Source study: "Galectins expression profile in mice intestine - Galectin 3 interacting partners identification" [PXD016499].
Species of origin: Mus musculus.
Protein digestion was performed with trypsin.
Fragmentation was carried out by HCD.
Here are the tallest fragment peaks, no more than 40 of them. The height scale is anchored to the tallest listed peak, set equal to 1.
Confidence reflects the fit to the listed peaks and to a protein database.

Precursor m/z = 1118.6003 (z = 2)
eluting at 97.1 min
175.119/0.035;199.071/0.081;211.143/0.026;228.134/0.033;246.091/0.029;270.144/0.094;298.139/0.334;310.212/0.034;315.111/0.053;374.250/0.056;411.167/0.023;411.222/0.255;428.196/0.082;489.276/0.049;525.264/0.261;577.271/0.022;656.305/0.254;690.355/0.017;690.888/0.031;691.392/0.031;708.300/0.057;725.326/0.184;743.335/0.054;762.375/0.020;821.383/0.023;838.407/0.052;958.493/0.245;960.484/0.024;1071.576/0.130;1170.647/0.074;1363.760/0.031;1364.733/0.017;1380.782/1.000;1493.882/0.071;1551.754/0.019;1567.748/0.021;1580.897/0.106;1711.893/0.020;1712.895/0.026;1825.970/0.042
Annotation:
* 175.119 = y1 +R
* 374.250 = y3 +KA
* 489.276 = y4 +D
* 762.375 = y7 +SAD
* 958.493 = y9 +PV
* 1071.576 = y10 +L
* 1170.647 = y11 +V
* 1380.782 = y13 +PI
* 690.888 = y13++
* 1580.897 = y15 +SI
* 1825.970 = y17 +NM
* 199.071 = b2 +[Delta:H(2)C(2)]-DG
* 298.139 = b3 +V
* 411.222 = b4 +I
* 525.264 = b5 +N
* 656.305 = b6 +M
* 743.335 = b7 +S
* 1363.760 = y13-NH3
* 725.326 = b7-H2O
* 838.407 = b8-H2O
* 270.144 = a3
* 211.143 = int. IP
* 228.134 = int. IN
* 246.091 = int. NM
* 310.212 = int. PIV
* 691.392 = y13++ isotope
Proposed peptide: [Delta:H(2)C(2)]-DGVINMSIPIVLPVSADDKAR
Estimated confidence: 0.90
Other contenders: none
Modified residues: an acetaldehyde adduct on the N-terminus | Calculated mass: 2235.1933 Da | Precursor error: -3.2 ppm | Measured neutral mass: 2235.186 Da | Stretches of unproven order: D1-G2, P9-I10, P13-V14, S15-D17, K19-A20